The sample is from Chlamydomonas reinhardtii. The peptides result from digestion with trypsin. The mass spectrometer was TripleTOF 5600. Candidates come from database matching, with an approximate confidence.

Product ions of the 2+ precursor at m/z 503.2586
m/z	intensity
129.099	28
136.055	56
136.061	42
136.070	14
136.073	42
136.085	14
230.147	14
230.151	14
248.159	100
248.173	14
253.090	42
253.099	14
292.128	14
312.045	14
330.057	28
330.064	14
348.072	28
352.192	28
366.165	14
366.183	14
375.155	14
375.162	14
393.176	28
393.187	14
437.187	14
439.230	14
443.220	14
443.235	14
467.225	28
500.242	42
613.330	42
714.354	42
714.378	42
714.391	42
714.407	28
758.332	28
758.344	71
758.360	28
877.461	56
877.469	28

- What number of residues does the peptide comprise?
  It has 9 residues.

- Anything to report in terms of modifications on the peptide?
  None to report.

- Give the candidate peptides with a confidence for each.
  GAYTIHDTK (firm, 99%)

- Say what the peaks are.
  230.151 y2-H2O | 248.159 y2 | 292.128 b3 | 375.162 b4-H2O | 393.176 b4 | 467.225 internal TIHD | 500.242 y4 | 613.330 y5 | 714.378 y6 | 758.344 b7